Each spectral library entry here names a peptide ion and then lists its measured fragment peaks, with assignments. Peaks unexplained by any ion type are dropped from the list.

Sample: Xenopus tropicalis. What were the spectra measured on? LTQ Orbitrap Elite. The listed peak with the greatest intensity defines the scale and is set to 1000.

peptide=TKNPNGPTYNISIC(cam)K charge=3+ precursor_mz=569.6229
129.102   1000 y1-H2O
130.086   229 y1-NH3
133.042   163 immonium C(cam)
136.075   820 immonium Y
147.113   253 y1
200.138   134 internal NI-CO
201.123   117 internal IS
212.102   188 internal NP
228.134   114 internal NI
230.148   314 b2
278.114   134 internal YN
289.131   176 y2-H2O
307.142   908 y2
344.193   286 b3
420.226   234 y3
507.259   844 y4
612.309   129 b6
620.343   323 y5
717.359   108 y6-NH3
734.386   395 y6
792.398   133 b8-H2O
897.449   175 y7
998.494   106 y8
Confidence: confident

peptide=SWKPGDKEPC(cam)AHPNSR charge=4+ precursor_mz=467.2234
159.091   105 immonium W
175.118   98 y1
212.102   67 internal PN
237.126   181 y4^2
246.123   532 a2
258.091   83 internal PC(cam)
270.108   100 internal PGD
274.117   125 b2
329.129   83 internal PC(cam)A
376.192   115 y3
398.202   161 internal KPGD
421.191   110 y7^2
456.222   40 y4-NH3
469.717   299 y8^2
473.245   1000 y4
488.891   137 y13^3
525.235   99 y9-H2O^2
527.239   138 internal PGDKE
610.304   163 y5
681.342   180 y6
732.835   73 y13^2
733.338   88 y13^2 isotope
841.373   93 y7
938.423   314 y8
Confidence: confident

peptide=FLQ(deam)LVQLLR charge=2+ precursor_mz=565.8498
84.045   34 immonium Q-NH3
86.097   414 immonium L/I
101.071   59 immonium Q
120.081   1000 immonium F
158.092   23 y1-NH3
175.119   170 y1
214.155   17 internal QL-CO
215.139   73 internal LQ(deam)-CO
228.134   51 internal VQ
233.164   934 a2
242.149   32 internal QL
243.133   106 internal LQ(deam)
261.159   354 b2
271.176   29 y2-NH3
288.202   69 y2
341.217   48 internal LVQ
342.201   14 internal Q(deam)LV
356.216   30 internal LQ(deam)L
384.259   27 y3-NH3
390.201   136 b3
401.286   89 y3
454.302   19 internal LVQL
470.262   15 internal Q(deam)LVQ
503.287   25 b4
511.332   32 y4-H2O
512.319   48 y4-NH3
529.344   282 y4
628.412   391 y5
741.496   490 y6
870.539   916 y7
983.622   103 y8
Confidence: confident